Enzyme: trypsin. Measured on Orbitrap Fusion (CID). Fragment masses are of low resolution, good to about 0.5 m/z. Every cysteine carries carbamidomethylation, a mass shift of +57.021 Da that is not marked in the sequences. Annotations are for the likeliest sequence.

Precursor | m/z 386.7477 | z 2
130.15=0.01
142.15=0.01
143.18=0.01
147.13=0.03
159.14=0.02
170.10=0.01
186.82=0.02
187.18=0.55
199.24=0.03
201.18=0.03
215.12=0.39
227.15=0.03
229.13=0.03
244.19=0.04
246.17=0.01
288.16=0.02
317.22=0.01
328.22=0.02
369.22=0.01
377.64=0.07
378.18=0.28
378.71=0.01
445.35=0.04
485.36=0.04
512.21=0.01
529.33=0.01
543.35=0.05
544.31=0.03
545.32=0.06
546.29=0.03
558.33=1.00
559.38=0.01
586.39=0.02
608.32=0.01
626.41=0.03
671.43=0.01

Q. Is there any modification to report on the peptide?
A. Nope.

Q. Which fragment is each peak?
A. y1 (147.13) | a2 (187.18) | b2 (215.12) | y2-NH3 (229.13) | y2 (246.17) | y3 (317.22) | b3 (328.22) | y4 (445.35) | y5 (558.33) | y5 isotope (559.38) | b6 (626.41)

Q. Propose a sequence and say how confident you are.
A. TILQAVK (confident)

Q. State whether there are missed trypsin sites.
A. None.

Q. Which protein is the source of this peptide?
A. Uncharacterized protein (AB1Y20_020104, A0AB34JWF3), residues 186 to 192.

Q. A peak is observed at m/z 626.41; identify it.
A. m/z 626.41 is b6: the first 6 residues (TILQAV), charge 1+.

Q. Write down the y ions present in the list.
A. y1, y2, y3, y4 and y5.